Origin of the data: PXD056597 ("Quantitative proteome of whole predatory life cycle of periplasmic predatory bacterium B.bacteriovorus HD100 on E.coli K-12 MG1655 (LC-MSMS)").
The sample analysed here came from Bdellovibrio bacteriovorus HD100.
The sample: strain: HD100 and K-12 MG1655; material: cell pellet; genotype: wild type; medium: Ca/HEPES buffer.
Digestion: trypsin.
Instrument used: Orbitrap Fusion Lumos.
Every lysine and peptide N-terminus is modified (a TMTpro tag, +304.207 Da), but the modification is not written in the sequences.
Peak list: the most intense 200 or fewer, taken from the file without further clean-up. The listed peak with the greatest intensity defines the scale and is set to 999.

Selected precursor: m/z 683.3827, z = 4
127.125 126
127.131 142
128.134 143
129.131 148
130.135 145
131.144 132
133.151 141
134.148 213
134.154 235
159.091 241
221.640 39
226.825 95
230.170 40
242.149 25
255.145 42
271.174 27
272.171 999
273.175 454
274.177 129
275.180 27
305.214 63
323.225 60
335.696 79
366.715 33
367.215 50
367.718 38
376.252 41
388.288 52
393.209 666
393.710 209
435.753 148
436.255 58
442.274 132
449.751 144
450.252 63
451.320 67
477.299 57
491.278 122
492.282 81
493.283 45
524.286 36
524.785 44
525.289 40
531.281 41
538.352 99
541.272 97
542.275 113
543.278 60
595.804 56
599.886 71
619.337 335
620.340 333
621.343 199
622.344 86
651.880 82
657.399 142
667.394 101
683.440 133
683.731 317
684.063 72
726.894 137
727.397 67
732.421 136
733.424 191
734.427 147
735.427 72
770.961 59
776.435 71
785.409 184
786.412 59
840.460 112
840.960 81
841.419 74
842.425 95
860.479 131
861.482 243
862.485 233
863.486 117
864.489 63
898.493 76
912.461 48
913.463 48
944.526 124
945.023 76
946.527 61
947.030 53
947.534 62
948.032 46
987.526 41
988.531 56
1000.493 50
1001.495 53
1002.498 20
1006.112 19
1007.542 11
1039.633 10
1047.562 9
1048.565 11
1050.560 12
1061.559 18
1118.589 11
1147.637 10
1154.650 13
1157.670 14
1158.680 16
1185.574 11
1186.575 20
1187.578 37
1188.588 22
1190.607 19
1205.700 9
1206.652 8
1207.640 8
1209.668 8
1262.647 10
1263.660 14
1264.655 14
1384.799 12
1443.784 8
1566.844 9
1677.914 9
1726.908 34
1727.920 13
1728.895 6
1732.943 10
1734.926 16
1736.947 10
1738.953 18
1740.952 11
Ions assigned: 451.320 -> y1+ | 538.352 -> y2+ | 667.394 -> y3+ | 599.886 -> y5++ | 657.399 -> y6++ | 770.961 -> y8++ | 442.274 -> b1+ | 221.640 -> b1++ | 271.174 -> b2++ | 335.696 -> b3++ | 785.409 -> b4+ | 393.209 -> b4++ | 898.493 -> b5+ | 449.751 -> b5++ | 1061.559 -> b6+ | 531.281 -> b6++ | 1190.607 -> b7+ | 595.804 -> b7++ | 305.214 -> tag ion | 127.125 -> reporter | 127.131 -> reporter | 128.134 -> reporter | 129.131 -> reporter | 130.135 -> reporter | 131.144 -> reporter | 133.151 -> reporter | 134.148 -> reporter | 134.154 -> reporter | 393.710 -> b4++ iso1 | 450.252 -> b5++ iso1 | 786.412 -> b4+ iso1
Candidate: HVEDIYENIDKVESK, probability 99%
Mods: only the fixed ones; Theoretical neutral mass: 2729.5057 Da; Error: -1.5 ppm; Matched intensity: 33%; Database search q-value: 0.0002; Residues the ladder does not order: N8-I9, K11-V12